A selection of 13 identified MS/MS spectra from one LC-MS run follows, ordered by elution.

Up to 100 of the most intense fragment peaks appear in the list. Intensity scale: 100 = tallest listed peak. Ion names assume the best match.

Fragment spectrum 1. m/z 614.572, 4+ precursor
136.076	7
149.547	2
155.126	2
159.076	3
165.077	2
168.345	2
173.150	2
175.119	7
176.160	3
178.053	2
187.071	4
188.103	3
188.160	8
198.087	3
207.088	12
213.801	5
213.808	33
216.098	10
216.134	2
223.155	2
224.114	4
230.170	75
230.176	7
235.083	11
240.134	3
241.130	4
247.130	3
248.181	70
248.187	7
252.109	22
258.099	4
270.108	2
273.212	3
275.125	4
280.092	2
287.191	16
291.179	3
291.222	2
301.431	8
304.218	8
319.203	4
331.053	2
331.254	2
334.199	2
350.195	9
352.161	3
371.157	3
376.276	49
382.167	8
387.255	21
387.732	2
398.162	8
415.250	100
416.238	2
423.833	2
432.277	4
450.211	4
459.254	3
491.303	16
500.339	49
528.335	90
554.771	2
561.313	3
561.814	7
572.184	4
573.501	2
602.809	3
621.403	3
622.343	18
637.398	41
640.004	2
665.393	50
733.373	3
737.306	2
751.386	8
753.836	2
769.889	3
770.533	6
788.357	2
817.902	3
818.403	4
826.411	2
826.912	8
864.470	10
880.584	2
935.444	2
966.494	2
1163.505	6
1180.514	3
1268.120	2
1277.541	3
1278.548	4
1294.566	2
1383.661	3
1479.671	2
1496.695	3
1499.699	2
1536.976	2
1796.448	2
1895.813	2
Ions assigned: 376.28 y1 +K(tmt) | 491.30 y2 +D | 622.34 y3 +M | 751.39 y4 +E | 864.47 y5 +L | 561.31 y7++ +TR | 826.41 y12++ | 287.19 b1 +(tmt)-G | 415.25 b2 +Q | 528.34 b3 +L | 665.39 b4 +H | 733.37 y4-H2O | 817.90 y12-NH3++ | 387.26 a2 | 500.34 a3 | 637.40 a4 | 159.08 internal-TG | 187.07 internal-GE | 188.10 internal-NT-CO | 198.09 internal-NT-H2O | 216.10 internal-NT | 224.11 internal-HN-CO | 247.13 internal-HH-CO | 252.11 internal-HN | 275.13 internal-HH | 230.17 intact tag | 561.81 y7++ isotope | 818.40 y12-NH3++ isotope | 826.91 y12++ isotope
ID: (tmt)-GQLHHNTGEETRLEMDK(tmt) selected as M+2 (prob. 90%) / (tmt)-GQLHHN(deam)TGEETRLEMDK(tmt) selected as M+1 (prob. 10%)
Share of listed intensity explained: 64%

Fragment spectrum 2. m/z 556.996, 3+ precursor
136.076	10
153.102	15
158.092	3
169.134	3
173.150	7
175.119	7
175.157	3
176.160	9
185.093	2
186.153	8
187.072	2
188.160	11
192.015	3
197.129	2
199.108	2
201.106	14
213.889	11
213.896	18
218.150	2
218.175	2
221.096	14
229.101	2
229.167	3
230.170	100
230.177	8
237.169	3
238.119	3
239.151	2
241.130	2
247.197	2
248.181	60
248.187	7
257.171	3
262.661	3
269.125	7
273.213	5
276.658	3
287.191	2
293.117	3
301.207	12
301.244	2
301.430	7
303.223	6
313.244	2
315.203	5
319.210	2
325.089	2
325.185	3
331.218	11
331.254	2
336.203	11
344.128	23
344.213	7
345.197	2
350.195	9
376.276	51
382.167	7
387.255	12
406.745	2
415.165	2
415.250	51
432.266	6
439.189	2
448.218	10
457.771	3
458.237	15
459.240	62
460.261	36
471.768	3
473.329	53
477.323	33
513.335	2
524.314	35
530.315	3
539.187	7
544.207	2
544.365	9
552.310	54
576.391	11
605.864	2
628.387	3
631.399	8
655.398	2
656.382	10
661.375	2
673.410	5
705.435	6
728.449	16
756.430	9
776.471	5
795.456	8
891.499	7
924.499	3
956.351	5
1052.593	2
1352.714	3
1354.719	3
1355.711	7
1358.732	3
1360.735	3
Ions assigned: 376.28 y1 +K(tmt) | 473.33 y2 +P | 237.17 y2++ | 544.37 y3 +A | 631.40 y4 +S | 728.45 y5 +P | 331.22 b1 +(tmt)-T | 460.26 b2 +Q(deam) | 656.38 b4 +PV | 406.75 b5++ +R | 661.38 y10-NH3++ | 795.46 b5-NH3 | 924.50 b6-NH3 | 303.22 a1 | 432.27 a2 | 628.39 a4 | 230.17 intact tag
ID: (tmt)-TQ(deam)PVREPSAPK(tmt) (prob. 99%)
Share of listed intensity explained: 31%
Species: Mus musculus

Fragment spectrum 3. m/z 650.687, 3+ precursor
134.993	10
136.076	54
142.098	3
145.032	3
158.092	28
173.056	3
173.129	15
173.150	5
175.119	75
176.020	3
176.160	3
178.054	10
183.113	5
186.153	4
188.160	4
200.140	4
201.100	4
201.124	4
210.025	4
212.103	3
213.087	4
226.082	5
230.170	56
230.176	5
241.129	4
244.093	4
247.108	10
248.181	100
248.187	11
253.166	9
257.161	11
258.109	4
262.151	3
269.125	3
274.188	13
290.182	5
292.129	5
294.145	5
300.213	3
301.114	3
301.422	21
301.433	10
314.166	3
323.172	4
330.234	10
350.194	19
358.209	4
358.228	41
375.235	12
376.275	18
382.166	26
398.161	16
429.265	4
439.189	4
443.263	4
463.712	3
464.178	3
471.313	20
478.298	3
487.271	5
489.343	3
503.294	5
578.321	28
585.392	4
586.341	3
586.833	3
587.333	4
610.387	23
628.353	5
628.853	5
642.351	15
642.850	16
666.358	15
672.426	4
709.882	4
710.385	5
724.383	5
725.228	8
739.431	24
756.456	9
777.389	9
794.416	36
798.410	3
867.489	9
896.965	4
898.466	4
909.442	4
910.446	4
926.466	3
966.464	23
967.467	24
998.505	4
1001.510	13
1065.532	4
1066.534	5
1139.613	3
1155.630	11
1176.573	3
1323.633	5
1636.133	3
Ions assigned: 175.12 y1 +R | 274.19 y2 +V | 375.24 y3 +T | 503.29 y4 +Q | 666.36 y5 +Y | 794.42 y6 +Q | 909.44 y7 +D | 966.46 y8 +G | 1065.53 y9 +V | 358.23 b1 +(tmt)-Q | 471.31 b2 +L | 756.46 b4 +RE | 1155.63 b8 | 578.32 b8++ | 642.35 b9++ +Q | 158.09 y1-NH3 | 257.16 y2-NH3 | 358.21 y3-NH3 | 777.39 y6-NH3 | 1176.57 y10-NH3 | 610.39 b3-NH3 | 739.43 b4-NH3 | 867.49 b5-NH3 | 330.23 a1 | 173.06 internal-GD | 173.13 internal-TV-CO | 183.11 internal-TV-H2O | 201.12 internal-TV | 244.09 internal-DQ | 258.11 internal-EQ | 292.13 internal-QY | 301.11 internal-GDQ | 464.18 internal-GDQY | 136.08 imm. Y | 230.17 intact tag | 642.85 b9++ isotope | 910.45 y7 isotope | 967.47 y8 isotope | 1066.53 y9 isotope
ID: (tmt)-QLREQVGDQYQTVR selected as M+1 (prob. 99%)
Share of listed intensity explained: 58%
Species: Mus musculus

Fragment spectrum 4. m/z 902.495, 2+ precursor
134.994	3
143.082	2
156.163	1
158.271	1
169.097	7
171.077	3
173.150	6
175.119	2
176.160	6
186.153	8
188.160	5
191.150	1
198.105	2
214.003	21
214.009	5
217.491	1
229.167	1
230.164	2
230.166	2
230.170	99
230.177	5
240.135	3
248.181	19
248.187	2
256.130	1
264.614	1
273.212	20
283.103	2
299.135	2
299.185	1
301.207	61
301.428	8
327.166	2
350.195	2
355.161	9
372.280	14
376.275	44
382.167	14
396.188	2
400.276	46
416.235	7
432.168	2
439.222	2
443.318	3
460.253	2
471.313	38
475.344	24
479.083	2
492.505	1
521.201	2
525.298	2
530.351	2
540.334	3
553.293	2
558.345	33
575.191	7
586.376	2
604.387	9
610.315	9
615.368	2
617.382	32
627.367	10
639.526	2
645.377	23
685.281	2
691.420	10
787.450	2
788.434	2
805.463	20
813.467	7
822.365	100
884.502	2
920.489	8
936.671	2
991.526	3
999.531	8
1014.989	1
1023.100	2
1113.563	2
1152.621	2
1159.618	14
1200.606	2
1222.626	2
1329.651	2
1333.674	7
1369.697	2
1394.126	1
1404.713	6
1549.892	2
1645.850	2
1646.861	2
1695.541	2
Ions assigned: 376.28 y1 +K(tmt) | 475.34 y2 +V | 604.39 y3 +E | 691.42 y4 +S | 805.46 y5 +N | 920.49 y6 +N(deam) | 991.53 y7 +A | 1159.62 y9 +PA | 1333.67 y11 +SS | 1404.71 y12 +A | 301.21 b1 +(tmt)-A | 400.28 b2 +V | 471.31 b3 +A | 558.35 b4 +S | 645.38 b5 +S | 813.47 b7 +PA | 884.50 b8 +A | 999.53 b9 +N(deam) | 1113.56 b10 +N | 1200.61 b11 +S | 1329.65 b12 +E | 586.38 y3-H2O | 787.45 y5-H2O | 788.43 y5-NH3 | 540.33 b4-H2O | 627.37 b5-H2O | 273.21 a1 | 372.28 a2 | 443.32 a3 | 530.35 a4 | 617.38 a5 | 143.08 internal-AA | 169.10 internal-PA | 240.14 internal-PAA | 256.13 internal-SPA | 327.17 internal-SPAA | 355.16 internal-PAAN(deam) | 230.17 intact tag
ID: (tmt)-AVASSPAAN(deam)NSEVK(tmt) (prob. 99%)
Share of listed intensity explained: 67%
Species: Mus musculus

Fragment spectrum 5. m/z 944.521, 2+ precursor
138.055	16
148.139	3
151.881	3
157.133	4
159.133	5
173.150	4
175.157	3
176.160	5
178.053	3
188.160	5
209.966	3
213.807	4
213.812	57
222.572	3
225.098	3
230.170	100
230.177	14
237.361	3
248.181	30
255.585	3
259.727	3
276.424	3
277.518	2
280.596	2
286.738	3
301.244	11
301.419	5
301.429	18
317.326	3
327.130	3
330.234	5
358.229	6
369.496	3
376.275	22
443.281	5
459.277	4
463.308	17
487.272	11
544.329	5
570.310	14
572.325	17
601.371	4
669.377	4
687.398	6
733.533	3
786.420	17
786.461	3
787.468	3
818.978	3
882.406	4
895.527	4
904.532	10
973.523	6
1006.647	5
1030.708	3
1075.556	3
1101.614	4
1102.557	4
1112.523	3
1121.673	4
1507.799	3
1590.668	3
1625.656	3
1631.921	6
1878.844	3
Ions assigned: 376.28 y1 +K(tmt) | 463.31 y2 +S | 687.40 y4 +SH | 786.46 y5 +V | 1101.61 y8 +VSE | 443.28 b2 +(tmt)-VN | 572.33 b3 +E | 786.42 b5 +VD | 301.24 a1 | 544.33 a3 | 230.17 intact tag | 787.47 y5 isotope
ID: (tmt)-VNEVDVSEVSHSK(tmt) selected as M+1 (prob. 99%)
Share of listed intensity explained: 38%
Species: Mus musculus

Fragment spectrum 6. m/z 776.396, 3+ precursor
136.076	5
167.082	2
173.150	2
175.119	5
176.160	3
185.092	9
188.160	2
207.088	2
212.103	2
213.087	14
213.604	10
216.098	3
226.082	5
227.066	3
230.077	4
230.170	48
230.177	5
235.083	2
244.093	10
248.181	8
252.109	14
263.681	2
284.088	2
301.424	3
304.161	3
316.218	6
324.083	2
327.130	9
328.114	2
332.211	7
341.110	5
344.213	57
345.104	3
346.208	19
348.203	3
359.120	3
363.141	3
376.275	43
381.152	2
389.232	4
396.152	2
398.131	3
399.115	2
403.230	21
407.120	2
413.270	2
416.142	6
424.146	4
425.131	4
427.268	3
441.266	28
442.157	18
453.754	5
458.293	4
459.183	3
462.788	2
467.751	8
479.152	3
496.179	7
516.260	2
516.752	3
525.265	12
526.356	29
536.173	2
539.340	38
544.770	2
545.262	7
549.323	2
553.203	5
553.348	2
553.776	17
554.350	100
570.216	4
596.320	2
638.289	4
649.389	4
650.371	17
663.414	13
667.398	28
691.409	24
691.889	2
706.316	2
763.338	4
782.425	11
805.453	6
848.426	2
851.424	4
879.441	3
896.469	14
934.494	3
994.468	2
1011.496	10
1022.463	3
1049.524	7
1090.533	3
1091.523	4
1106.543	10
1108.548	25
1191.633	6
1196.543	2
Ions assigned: 376.28 y1 +K(tmt) | 539.34 y2 +Y | 667.40 y3 +Q | 782.43 y4 +D | 896.47 y5 +N | 1011.50 y6 +N(deam) | 1108.55 y7 +P | 344.21 b1 +(tmt)-N | 441.27 b2 +P | 554.35 b3 +L | 691.41 b4 +H | 346.21 b4++ | 805.45 b5 +N | 403.23 b5++ | 934.49 b6 +E | 467.75 b6++ | 1049.52 b7 +D | 525.27 b7++ | 1106.54 b8 +G | 553.78 b8++ | 649.39 y3-H2O | 650.37 y3-NH3 | 879.44 y5-NH3 | 994.47 y6-NH3 | 1090.53 y7-H2O | 1091.52 y7-NH3 | 516.26 b7-H2O++ | 516.75 b7-NH3++ | 544.77 b8-H2O++ | 545.26 b8-NH3++ | 316.22 a1 | 413.27 a2 | 526.36 a3 | 663.41 a4 | 185.09 internal-PN(deam)-CO | 213.09 internal-PN(deam) | 216.10 internal-NE-CO | 226.08 internal-NE-H2O | 230.08 internal-N(deam)N | 244.09 internal-NE | 252.11 internal-HN | 327.13 internal-PN(deam)N | 341.11 internal-NED-H2O | 345.10 internal-N(deam)ND | 348.20 internal-PLH | 359.12 internal-NED | 363.14 internal-HNE-H2O | 381.15 internal-HNE | 416.14 internal-NEDG | 442.16 internal-PN(deam)ND | 496.18 internal-HNED | 570.22 internal-PN(deam)NDQ | 706.32 internal-PLHNED | 136.08 imm. Y | 230.17 intact tag
ID: (tmt)-NPLHNEDGLPN(deam)NDQYK(tmt) (prob. 98%)
Share of listed intensity explained: 83%
Species: Mus musculus

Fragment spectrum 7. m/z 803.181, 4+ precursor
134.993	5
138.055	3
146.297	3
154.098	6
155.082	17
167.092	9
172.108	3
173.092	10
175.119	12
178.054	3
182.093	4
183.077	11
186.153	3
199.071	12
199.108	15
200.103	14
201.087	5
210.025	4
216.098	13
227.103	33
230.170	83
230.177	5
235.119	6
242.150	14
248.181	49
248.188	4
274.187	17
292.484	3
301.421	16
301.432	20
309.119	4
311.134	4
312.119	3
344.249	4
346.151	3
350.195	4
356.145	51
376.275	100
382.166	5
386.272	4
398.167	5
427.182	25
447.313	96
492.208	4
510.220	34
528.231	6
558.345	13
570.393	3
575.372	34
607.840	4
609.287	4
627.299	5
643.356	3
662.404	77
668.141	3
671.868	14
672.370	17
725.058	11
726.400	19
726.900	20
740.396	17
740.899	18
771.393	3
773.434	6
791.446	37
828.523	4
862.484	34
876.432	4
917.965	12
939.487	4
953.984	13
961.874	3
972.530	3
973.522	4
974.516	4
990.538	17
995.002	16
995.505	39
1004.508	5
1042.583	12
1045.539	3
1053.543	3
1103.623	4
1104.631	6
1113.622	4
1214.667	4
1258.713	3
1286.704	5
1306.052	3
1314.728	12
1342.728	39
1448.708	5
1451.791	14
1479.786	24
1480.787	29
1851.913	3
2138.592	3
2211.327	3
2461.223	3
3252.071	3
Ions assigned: 376.28 y1 +K(tmt) | 447.31 y2 +A | 575.37 y3 +Q | 662.40 y4 +S | 791.45 y5 +E | 862.48 y6 +A | 990.54 y7 +Q | 1103.62 y8 +I | 386.27 b1 +(tmt)-R | 570.39 b3 +AL | 1042.58 b8 | 1113.62 b9 +A | 1214.67 b10 +T | 607.84 b10++ | 643.36 b11++ +A | 1342.73 b12 +G | 671.87 b12++ | 1479.79 b13 +H | 740.40 b13++ | 917.97 b16++ +PEE | 1053.54 b19++ +ATV | 558.35 y3-NH3 | 773.43 y5-H2O | 972.53 y7-H2O | 973.52 y7-NH3 | 1286.70 y10-NH3 | 953.98 y16-NH3++ | 995.00 b18-H2O++ | 1314.73 a12 | 1451.79 a13 | 155.08 internal-AT-H2O | 172.11 internal-QA-CO | 173.09 internal-AT | 183.08 internal-EA-H2O | 199.11 internal-PE-CO | 200.10 internal-QA | 201.09 internal-EA | 216.10 internal-SQ | 227.10 internal-PE | 235.12 internal-HP | 242.15 internal-IQ | 356.15 internal-PEE | 427.18 internal-PEEA | 528.23 internal-PEEAT | 627.30 internal-PEEATV | 230.17 intact tag | 672.37 b12++ isotope | 740.90 b13++ isotope | 995.51 b18-H2O++ isotope | 1104.63 y8 isotope | 1480.79 b13 isotope
ID: (tmt)-RALSQAGEATAGHPEEATVIQAESQAK(tmt) selected as M+1 (prob. 99%)
Share of listed intensity explained: 74%
Species: Mus musculus

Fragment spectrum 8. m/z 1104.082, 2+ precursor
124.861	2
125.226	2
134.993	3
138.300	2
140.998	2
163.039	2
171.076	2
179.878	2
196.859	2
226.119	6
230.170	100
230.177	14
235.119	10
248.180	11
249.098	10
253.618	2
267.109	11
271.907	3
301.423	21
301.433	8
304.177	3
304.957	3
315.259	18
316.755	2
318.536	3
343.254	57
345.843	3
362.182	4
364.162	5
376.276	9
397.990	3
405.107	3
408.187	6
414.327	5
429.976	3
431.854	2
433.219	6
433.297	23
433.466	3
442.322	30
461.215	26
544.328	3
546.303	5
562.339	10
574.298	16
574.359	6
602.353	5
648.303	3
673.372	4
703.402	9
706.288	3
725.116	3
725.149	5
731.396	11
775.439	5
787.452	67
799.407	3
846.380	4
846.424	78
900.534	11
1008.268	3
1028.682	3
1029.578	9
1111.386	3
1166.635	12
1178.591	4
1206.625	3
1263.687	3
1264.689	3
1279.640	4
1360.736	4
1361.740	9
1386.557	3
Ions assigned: 376.28 y1 +K(tmt) | 433.30 y2 +G | 562.34 y3 +E | 787.45 y5 +PQ | 900.53 y6 +L | 1029.58 y7 +E | 1166.64 y8 +H | 1263.69 y9 +P | 1360.74 y10 +P | 343.25 b1 +(tmt)-L | 442.32 b2 +V | 602.35 b3 +C(cam) | 731.40 b4 +E | 846.42 b5 +D | 544.33 y3-H2O | 673.37 y4-NH3 | 315.26 a1 | 414.33 a2 | 574.36 a3 | 703.40 a4 | 226.12 internal-PQ | 235.12 internal-PH | 249.10 internal-HE-H2O | 267.11 internal-HE | 364.16 internal-PHE | 405.11 internal-C(cam)ED | 461.22 internal-PPHE | 574.30 internal-PPHEL | 230.17 intact tag | 1264.69 y9 isotope | 1361.74 y10 isotope
ID: (tmt)-LVC(cam)EDPPHELPQEGK(tmt) selected as M+1 (prob. 99%)
Share of listed intensity explained: 77%

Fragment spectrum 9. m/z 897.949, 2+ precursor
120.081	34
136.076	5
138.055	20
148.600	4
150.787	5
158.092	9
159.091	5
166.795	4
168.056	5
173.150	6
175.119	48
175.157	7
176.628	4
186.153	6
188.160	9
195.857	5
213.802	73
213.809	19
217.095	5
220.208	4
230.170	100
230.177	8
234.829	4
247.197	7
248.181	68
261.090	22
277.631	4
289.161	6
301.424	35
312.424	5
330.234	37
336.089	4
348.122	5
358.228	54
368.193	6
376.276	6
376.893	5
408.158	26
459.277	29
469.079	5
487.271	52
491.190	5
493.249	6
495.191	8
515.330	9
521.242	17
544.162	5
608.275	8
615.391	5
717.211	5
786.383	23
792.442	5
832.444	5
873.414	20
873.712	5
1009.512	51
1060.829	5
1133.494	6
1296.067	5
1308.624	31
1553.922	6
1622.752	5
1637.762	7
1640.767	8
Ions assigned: 175.12 y1 +R | 289.16 y2 +N | 515.33 y4 +II | 1009.51 y8 | 1308.62 y11 +PSD | 358.23 b1 +(tmt)-Q | 487.27 b2 +E | 786.38 b5 +PSD | 873.41 b6 +S | 1133.49 b8 +PM(diox) | 158.09 y1-NH3 | 330.23 a1 | 459.28 a2 | 261.09 internal-PM(diox) | 348.12 internal-SPM(diox) | 408.16 internal-PM(diox)F | 495.19 internal-SPM(diox)F | 521.24 internal-PM(diox)FI | 120.08 imm. F | 230.17 intact tag
ID: (tmt)-QEPSDSPM(diox)FIINR (prob. 90%)
Share of listed intensity explained: 58%

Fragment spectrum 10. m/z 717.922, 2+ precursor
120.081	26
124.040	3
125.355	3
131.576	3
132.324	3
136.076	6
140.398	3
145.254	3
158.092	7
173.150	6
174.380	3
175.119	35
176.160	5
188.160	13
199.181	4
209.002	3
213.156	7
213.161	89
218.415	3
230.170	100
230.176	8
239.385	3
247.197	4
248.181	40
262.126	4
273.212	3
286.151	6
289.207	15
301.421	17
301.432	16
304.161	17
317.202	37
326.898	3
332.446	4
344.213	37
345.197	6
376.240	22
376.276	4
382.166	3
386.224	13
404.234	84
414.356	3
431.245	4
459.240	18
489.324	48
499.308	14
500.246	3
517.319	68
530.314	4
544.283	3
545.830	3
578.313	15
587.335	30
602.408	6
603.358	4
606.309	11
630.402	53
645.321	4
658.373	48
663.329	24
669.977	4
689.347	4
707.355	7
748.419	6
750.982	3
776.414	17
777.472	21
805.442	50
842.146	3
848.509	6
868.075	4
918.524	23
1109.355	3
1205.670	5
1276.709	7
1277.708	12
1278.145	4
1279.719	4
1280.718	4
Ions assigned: 376.28 y1 +K(tmt) | 530.31 y3 +GD(-h2o) | 587.34 y4 +G | 658.37 y5 +A | 805.44 y6 +F | 918.52 y7 +I | 317.20 b1 +(tmt)-S | 404.23 b2 +S | 517.32 b3 +I | 630.40 b4 +I | 777.47 b5 +F | 848.51 b6 +A | 386.22 b2-H2O | 499.31 b3-H2O | 289.21 a1 | 376.24 a2 | 489.32 a3 | 602.41 a4 | 120.08 imm. F | 230.17 intact tag
ID: (tmt)-SSIIFAGGD(-h2o)K(tmt) (prob. 85%) / other (prob. 15%)
Share of listed intensity explained: 55%
Species: Mus musculus

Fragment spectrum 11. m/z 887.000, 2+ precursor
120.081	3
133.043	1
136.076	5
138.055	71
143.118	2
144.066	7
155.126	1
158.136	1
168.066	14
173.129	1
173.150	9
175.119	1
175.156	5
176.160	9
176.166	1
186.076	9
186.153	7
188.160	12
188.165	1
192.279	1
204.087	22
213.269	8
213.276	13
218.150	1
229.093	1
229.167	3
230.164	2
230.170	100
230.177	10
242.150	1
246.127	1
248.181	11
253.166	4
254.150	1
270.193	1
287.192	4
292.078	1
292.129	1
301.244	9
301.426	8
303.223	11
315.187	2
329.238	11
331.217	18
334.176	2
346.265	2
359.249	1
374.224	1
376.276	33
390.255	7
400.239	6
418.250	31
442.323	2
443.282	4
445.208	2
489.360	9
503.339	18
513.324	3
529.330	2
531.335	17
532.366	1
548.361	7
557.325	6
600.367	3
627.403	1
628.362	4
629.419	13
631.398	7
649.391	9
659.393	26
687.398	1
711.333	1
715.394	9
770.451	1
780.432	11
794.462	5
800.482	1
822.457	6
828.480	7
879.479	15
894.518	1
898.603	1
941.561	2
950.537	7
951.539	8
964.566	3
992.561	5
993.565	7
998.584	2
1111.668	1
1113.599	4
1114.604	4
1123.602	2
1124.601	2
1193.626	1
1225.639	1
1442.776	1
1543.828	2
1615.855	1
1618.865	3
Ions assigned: 376.28 y1 +K(tmt) | 489.36 y2 +L | 649.39 y3 +C(cam) | 780.43 y4 +M | 950.54 y6 +GI | 1113.60 y7 +Y | 331.22 b1 +(tmt)-T | 418.25 b2 +S | 531.34 b3 +L | 659.39 b4 +Q | 822.46 b5 +Y | 879.48 b6 +G | 992.56 b7 +I | 1123.60 b8 +M | 359.25 y1-NH3 | 400.24 b2-H2O | 513.32 b3-H2O | 303.22 a1 | 390.26 a2 | 503.34 a3 | 631.40 a4 | 794.46 a5 | 964.57 a7 | 334.18 internal-YGI | 133.04 imm. C(cam) | 136.08 imm. Y | 230.17 intact tag | 951.54 y6 isotope | 993.57 b7 isotope | 1114.60 y7 isotope | 1124.60 b8 isotope
ID: (tmt)-TSLQYGIMC(cam)LK(tmt) selected as M+1 (prob. 99%)
Share of listed intensity explained: 51%

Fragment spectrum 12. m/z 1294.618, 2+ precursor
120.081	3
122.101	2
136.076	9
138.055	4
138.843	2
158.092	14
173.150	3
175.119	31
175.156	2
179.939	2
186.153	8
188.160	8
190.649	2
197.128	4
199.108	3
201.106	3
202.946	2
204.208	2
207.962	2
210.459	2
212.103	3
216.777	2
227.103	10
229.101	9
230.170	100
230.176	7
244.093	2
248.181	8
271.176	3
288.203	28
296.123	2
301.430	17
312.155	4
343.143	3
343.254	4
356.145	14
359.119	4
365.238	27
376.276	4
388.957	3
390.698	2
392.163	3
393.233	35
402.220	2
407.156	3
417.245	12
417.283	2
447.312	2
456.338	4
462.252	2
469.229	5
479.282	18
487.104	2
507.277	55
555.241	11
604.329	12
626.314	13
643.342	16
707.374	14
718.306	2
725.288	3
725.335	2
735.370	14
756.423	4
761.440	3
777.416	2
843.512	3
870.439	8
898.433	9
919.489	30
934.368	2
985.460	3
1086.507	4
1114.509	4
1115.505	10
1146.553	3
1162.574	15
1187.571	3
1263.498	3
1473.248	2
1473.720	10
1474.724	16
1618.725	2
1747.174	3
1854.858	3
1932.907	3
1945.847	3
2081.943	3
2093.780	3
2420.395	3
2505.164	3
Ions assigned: 175.12 y1 +R | 288.20 y2 +L | 417.25 y3 +E | 643.34 y5 +PE | 756.42 y6 +L | 919.49 y7 +Y | 1162.57 y9 +QD | 1473.72 y12 +PVD | 393.23 b1 +(tmt)-Y | 507.28 b2 +N | 604.33 b3 +P | 735.37 b4 +M | 898.43 b5 +Y | 985.46 b6 +S | 1114.51 b7 +E | 158.09 y1-NH3 | 271.18 y2-NH3 | 626.31 y5-NH3 | 365.24 a1 | 479.28 a2 | 707.37 a4 | 870.44 a5 | 1086.51 a7 | 197.13 internal-PV | 199.11 internal-EP-CO | 201.11 internal-PM-CO | 212.10 internal-NP | 227.10 internal-EP | 229.10 internal-PM | 244.09 internal-DQ | 312.16 internal-PVD | 343.14 internal-NPM | 356.15 internal-PEE | 359.12 internal-DQD | 392.16 internal-PMY | 407.16 internal-QDY | 469.23 internal-LPEE | 555.24 internal-PVDQD | 718.31 internal-PVDQDY | 136.08 imm. Y | 230.17 intact tag | 1115.51 b7 isotope | 1474.72 y12 isotope
ID: (tmt)-YNPMYSEPVDQDYLPEELR selected as M+1 (prob. 99%)
Share of listed intensity explained: 79%
Species: Mus musculus

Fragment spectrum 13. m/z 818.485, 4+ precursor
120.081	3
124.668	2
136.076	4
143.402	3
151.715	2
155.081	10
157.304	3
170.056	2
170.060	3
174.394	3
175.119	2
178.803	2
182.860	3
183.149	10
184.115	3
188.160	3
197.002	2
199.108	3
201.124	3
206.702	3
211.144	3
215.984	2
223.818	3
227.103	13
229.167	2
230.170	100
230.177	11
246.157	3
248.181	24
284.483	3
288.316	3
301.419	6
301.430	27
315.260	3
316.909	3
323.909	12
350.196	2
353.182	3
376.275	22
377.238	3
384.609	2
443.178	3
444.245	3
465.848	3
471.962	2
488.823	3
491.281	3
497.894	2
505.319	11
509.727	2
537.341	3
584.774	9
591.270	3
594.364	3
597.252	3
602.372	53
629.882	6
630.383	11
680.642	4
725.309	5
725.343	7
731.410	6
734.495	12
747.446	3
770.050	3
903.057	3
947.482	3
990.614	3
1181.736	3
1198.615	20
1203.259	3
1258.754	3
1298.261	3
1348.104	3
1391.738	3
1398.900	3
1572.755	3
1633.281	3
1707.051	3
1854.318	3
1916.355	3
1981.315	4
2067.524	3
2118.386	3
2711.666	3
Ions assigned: 376.28 y1 +K(tmt) | 505.32 y2 +E | 602.37 y3 +P | 731.41 y4 +E | 947.48 y6 +ES | 1198.62 y9 +PGP | 377.24 b1 +(tmt)-F | 734.50 b2 +K(tmt) | 537.34 b5++ +PLE | 594.36 b6++ +N | 1258.75 b7 +A | 629.88 b7++ | 443.18 internal-PESE | 597.25 internal-PGPESE | 120.08 imm. F | 230.17 intact tag | 630.38 b7++ isotope
ID: (tmt)-FK(tmt)PLENAVFK(tmt)PIPGPESEPEK(tmt) selected as M+1 (prob. 99%)
Share of listed intensity explained: 47%
Species: Mus musculus

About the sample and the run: The sample was sourced from Mus musculus. Insoluble proteome of hippocampus from 12-month-old wild-type and N40K transgenic mice (splicing-related Alzheimer's disease model) was profiled to find protein changes in insoluble fractions. Samples were TMT-multiplexed and fractionated by basic pH reverse-phase chromatography before LC-MS/MS. Recorded for this sample: run type: fraction series; material: hippocampus; time: 12 months of age; extract: RIPA-insoluble fraction (8 M urea, 2% SDS); tmt mix: wild type and N40K transgenic; fraction: 32. For digestion, trypsin was used. Instrument: Q Exactive HF (fragmentation by HCD).